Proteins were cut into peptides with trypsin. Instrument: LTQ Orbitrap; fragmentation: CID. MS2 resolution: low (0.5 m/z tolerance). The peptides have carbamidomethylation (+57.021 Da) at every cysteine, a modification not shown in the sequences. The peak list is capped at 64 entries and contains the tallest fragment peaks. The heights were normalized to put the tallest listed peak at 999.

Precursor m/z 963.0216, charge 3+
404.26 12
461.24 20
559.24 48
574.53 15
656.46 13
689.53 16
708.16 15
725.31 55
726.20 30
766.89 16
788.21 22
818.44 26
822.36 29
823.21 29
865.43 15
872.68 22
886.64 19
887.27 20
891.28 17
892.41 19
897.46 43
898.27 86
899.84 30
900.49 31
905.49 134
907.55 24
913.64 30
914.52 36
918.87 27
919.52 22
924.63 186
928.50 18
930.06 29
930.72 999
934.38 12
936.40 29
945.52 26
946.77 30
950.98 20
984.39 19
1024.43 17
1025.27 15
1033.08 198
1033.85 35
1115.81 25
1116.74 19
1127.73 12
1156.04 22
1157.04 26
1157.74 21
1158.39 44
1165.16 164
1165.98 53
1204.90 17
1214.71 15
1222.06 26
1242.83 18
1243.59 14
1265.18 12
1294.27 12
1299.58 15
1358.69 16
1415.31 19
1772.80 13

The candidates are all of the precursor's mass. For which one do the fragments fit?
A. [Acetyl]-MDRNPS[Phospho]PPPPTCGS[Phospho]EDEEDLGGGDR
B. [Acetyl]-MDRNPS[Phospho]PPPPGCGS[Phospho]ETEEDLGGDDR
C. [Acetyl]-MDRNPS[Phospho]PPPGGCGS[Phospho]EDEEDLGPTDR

[Acetyl]-MDRNPS[Phospho]PPPPTCGS[Phospho]EDEEDLGGGDR, option A.

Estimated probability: 95%
Assigned peaks: {"y5": 461.24, "b4": 559.24, "b6-H3PO4": 725.31, "b6-H3PO4 M+1": 726.20, "y14 2+": 788.21, "y8": 818.44, "b7-H3PO4": 822.36, "y24 3+": 905.49, "b15 2+": 913.64, "b8-H3PO4": 919.52, "prec-H3PO4 3+": 930.72, "y19 2+": 1033.08, "y21-H2O 2+": 1156.04, "b19 2+": 1157.74, "y21 2+ or b20-H3PO4 2+": 1165.16, "y17-H3PO4": 1772.80}